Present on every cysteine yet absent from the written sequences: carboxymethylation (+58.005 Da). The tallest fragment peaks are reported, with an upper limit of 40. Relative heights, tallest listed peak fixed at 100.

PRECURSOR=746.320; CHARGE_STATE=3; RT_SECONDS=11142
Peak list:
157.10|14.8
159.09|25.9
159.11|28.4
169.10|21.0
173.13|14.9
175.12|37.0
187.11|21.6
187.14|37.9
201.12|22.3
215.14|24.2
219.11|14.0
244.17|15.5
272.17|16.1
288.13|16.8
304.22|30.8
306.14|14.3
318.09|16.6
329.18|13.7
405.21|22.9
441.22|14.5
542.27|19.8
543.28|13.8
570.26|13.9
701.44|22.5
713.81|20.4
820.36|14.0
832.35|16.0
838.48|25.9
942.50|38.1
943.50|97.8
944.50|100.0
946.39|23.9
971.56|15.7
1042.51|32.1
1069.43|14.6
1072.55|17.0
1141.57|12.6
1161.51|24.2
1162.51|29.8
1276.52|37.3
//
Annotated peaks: 1042.51 (y11) | 159.11 (a2) | 405.21 (y5) | 187.11 (b2) | 169.10 (b2-H2O) | 542.27 (y6) | 1069.43 (y20^2) | 1141.57 (y12)
Proposed sequence: VSDDMYCSHVAGQMLHGGGSK
Match confidence: strong
Modifications: only the fixed ones; Bonds covered: 6 of 20; Protein match: Carnitine O-acetyltransferase (CRAT, B0KWF0)

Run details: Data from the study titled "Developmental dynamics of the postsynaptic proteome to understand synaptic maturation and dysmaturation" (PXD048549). The study covers Callithrix jacchus and Mus musculus. Protease: trypsin. Instrument = Q Exactive HF-X; fragmentation = HCD.